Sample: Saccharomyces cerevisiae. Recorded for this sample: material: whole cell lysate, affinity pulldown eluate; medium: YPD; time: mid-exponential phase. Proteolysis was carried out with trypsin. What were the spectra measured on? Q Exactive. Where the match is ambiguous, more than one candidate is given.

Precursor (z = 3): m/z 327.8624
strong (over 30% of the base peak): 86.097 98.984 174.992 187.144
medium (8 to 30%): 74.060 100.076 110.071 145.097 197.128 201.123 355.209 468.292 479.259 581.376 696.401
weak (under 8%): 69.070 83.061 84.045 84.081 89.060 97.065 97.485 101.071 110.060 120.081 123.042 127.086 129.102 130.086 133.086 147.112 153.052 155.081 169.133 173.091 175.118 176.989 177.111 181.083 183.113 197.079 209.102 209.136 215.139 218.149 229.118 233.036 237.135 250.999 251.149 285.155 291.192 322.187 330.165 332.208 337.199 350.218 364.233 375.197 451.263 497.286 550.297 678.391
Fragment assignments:
147.112 y1 +K
74.060 y1++
218.149 y2 +A
355.209 y3 +H
468.292 y4 +L
581.376 y5 +I
291.192 y5++
696.401 y6 +D
173.091 b2 +AT
129.102 y1-H2O
130.086 y1-NH3
201.123 y2-NH3
337.199 y3-H2O
451.263 y4-NH3
678.391 y6-H2O
155.081 b2-H2O
145.097 a2
322.187 precursor-NH3+++
330.165 internal TID
364.233 internal ILH
479.259 internal DILH
84.081 immonium K-NH3
86.097 immonium L/I
110.071 immonium H
Likeliest peptide: ATIDILHAK
Conf.: 99%
Alternative assignments: none
Mods: none
Theoretical neutral mass: 980.5655 Da
Intensity explained: 44%
Backbone bonds with an ion: 7 of 8
Neutral mass: 980.565 Da